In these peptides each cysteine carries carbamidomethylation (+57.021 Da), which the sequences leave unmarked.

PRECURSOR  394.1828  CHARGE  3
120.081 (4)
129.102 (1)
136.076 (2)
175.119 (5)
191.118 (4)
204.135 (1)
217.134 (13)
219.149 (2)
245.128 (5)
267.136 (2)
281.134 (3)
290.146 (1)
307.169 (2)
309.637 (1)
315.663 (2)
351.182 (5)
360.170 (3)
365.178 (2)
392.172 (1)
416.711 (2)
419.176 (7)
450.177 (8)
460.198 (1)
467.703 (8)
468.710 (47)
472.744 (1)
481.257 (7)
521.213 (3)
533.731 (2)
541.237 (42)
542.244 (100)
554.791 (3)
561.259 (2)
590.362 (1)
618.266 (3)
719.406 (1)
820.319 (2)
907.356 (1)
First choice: PFVCRECGR - very strong, 99%
Modifications: only the fixed ones
Chemical formula: C48H77N17O14S2
Monoisotopic mass: 1179.5277 Da
Share of listed intensity explained: 63%
Backbone bonds with an ion: 6 of 8
Observed mass: 1179.527 Da
Stretches of unproven order: C4-R5, C7-G8
Explained peaks: 175.119 = y1, 392.172 = y3, 521.213 = y4, 419.176 = y6++, 468.710 = y7++, 542.244 = y8++, 245.128 = b2, 820.319 = y6-NH3, 460.198 = y7-NH3++, 533.731 = y8-NH3++, 217.134 = a2, 120.081 = imm F

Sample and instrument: Sample conditions: run type: standard. Fragment ions were generated by HCD. Sample: chemically synthesised peptides.